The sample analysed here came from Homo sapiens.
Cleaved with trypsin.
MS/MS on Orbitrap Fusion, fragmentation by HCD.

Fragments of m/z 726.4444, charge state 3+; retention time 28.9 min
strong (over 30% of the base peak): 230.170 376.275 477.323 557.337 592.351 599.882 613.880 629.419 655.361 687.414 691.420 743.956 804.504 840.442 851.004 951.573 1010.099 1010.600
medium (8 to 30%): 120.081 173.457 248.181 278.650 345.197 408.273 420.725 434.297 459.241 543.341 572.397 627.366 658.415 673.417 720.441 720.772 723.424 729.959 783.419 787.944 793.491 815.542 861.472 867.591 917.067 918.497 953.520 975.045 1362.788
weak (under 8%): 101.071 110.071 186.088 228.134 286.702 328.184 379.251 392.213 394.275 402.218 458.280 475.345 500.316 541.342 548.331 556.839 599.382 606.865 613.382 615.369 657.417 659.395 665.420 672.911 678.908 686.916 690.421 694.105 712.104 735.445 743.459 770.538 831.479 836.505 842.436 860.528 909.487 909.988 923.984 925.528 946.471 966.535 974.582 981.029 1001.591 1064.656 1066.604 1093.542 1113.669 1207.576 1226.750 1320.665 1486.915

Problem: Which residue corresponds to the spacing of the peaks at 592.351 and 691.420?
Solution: That is a gap of 99.069, so it matches valine (V) (residue mass 99.068).

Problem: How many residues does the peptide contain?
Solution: Peptide length = 13 residues.

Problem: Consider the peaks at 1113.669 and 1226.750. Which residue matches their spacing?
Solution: The separation is 113.081, consistent with leucine or isoleucine (L/I) at residue mass 113.084.

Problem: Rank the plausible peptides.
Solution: [TMT6plex]-DLK[TMT6plex]PSNIFLVDTK[TMT6plex]
Confidence: confident, 99%
Not ruled out: nothing close

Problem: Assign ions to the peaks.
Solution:
- y1+, 376.275
- y2+, 477.323
- y3+, 592.351
- y4+, 691.420
- y5+, 804.504
- y6+, 951.573
- y7+, 1064.656
- y10+, 1362.788
- y11++, 860.528
- y12++, 917.067
- b1+, 345.197
- b2+, 458.280
- b3+, 815.542
- b3++, 408.273
- b5++, 500.316
- b6+, 1113.669
- b6++, 557.337
- b7+, 1226.750
- b7++, 613.880
- b8++, 687.414
- b9+, 1486.915
- b9++, 743.956
- b10++, 793.491
- b11++, 851.004
- b6-H2O++, 548.331
- b8-NH3++, 678.908
- b9-NH3++, 735.445
- p-H2O+++, 720.441
- p-NH3+++, 720.772
- int NI, 228.134
- F immonium, 120.081
- whole tag, 230.170

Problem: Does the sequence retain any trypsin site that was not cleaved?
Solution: Missed sites: 0.

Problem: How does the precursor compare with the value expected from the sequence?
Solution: The theoretical value, m/z 726.4431, yields a relative error of +1.7 ppm.